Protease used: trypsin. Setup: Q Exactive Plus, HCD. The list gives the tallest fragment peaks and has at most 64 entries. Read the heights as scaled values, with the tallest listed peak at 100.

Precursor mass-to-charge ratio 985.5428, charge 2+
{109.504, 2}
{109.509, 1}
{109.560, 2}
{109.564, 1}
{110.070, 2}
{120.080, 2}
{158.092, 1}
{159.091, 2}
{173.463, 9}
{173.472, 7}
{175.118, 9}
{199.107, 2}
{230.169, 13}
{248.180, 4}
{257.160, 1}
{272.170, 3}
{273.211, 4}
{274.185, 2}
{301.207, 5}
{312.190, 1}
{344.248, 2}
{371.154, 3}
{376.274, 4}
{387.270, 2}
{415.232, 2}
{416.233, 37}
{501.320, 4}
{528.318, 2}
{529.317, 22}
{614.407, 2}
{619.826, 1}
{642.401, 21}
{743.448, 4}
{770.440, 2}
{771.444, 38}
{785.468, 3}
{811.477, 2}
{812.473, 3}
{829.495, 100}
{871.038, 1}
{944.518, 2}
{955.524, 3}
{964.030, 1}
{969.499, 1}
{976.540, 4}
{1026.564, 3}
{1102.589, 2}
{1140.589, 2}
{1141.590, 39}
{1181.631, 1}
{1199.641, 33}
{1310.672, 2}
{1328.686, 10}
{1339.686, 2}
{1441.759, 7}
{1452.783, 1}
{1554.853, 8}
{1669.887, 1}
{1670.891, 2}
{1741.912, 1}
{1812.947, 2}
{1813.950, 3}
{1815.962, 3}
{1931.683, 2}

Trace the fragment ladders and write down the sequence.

Neutral mass 1969.071 Da (precursor m/z 985.5428, 2+).

y ladder, read from the C-terminal end, beginning with water plus a proton (19.018):
y1 175.118: +156.100 = R
y2 274.185: +99.067 = V
y3 387.270: +113.085 = L/I
y(n) 829.495: +442.225 = a gap (residues unknown)
y(n) 944.518: +115.023 = D
y(n) 1102.589: +158.071 = a gap consistent with A + S, or G + T
y(n) 1199.641: +97.052 = P
y(n) 1328.686: +129.045 = E
y(n) 1441.759: +113.073 = L/I
y(n) 1554.853: +113.094 = L/I
y(n) 1669.887: +115.034 = D
Between the last y ion and the whole peptide (MH+): 300.19 = A with the terminal +229.16

b series read N-terminus first; origin at a proton (1.007):
b1 301.207: +300.200 = A with the terminal +229.16
b2 416.233: +115.026 = D
b3 529.317: +113.084 = L/I
b4 642.401: +113.084 = L/I
b5 771.444: +129.043 = E
b7 955.524: +184.080 = a gap consistent with P + S
b8 1026.564: +71.040 = A
b9 1141.590: +115.026 = D
b11 1339.686: +198.096 = a gap consistent with P + T
b12 1452.783: +113.097 = L/I

Joining the ladders at b 955.524 and y 1102.589: 87.03 = S
Joining the ladders at b 1452.783 and y 387.270: 131.03 = M

Partial sequence: (+229.16)-ADLLEPSAD{198.096}LMLVR. I and L are not distinguished.

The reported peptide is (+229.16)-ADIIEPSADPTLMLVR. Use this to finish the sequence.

198.096: PT, 198.100 by calculation
Total: 1969.076 Da calculated, 1969.071 Da from the precursor.

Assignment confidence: 99%
Peaks accounted for: y1-NH3 158.092, y1 175.118, PT internal 199.107, whole tag 230.169, y2-NH3 257.160, a1 273.211, y2 274.185, b1 301.207, PTL internal 312.190, PSAD internal 371.154, y3 387.270, b2 416.233, a3 501.320, b3 529.317, a4 614.407, b4 642.401, a5 743.448, b5 771.444, y7-H2O 811.477, y7-NH3 812.473, y7 829.495, y8 944.518, b7 955.524, precursor-H2O²⁺ 976.540, b8 1026.564, y10 1102.589, b9 1141.590, y11-H2O 1181.631, y11 1199.641, y12-H2O 1310.672, y12 1328.686, b11 1339.686, y13 1441.759, b12 1452.783, y14 1554.853, y15 1669.887, y15 isotope 1670.891